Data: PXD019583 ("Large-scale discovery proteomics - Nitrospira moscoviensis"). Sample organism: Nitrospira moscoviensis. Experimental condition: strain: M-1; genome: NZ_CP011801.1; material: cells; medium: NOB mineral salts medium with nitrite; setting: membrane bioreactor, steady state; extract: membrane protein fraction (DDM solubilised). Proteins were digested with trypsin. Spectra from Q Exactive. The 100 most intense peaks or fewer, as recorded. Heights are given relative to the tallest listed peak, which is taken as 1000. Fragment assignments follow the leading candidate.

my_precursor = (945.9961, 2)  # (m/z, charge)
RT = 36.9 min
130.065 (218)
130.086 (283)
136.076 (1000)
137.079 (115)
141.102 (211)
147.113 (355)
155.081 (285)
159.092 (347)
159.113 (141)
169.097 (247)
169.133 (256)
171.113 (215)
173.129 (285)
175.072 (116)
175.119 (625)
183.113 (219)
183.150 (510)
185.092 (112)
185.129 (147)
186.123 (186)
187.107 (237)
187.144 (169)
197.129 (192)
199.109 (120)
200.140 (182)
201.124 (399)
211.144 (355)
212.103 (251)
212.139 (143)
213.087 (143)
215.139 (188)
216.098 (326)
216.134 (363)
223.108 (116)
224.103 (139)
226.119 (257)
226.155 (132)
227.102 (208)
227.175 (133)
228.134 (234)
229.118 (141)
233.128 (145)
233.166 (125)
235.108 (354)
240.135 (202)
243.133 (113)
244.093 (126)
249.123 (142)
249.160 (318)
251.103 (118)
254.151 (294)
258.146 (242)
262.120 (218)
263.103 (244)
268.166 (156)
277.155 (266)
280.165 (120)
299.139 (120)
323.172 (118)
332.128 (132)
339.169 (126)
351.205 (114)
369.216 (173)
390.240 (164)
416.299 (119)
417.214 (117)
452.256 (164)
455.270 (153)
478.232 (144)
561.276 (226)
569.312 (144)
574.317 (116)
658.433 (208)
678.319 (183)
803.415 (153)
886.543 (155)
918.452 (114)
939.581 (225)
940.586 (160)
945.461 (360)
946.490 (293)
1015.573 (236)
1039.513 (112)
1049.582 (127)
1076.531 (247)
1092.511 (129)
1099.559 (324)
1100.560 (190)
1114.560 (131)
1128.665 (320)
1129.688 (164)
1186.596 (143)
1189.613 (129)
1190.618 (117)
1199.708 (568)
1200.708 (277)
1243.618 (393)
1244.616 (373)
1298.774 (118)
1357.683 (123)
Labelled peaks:
- 175.119: y1 +R
- 416.299: y3 +IK
- 658.433: y5 +LE
- 886.543: y7 +ID
- 1015.573: y8 +E
- 1128.665: y9 +L
- 1199.708: y10 +A
- 1298.774: y11 +V
- 263.103: b2 +DF
- 332.128: b3-H2O
- 235.108: a2
- 1200.708: y10 M+1
Top candidate: DFSDQVALEIDLEIKR
Confidence: 0.90
Modified residues: none; Chemical formula: C83H135N21O29; Theoretical neutral mass: 1889.9735 Da; Mass error: +2.2 ppm; Intensity explained: 15%; Bond coverage: 9 of 15; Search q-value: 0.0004; Protein: ATP-dependent zinc metalloprotease FtsH (ftsH, A0A0K2GB75); Position in protein: 536-551; Taxon: Nitrospira moscoviensis; Precursor neutral mass: 1889.978 Da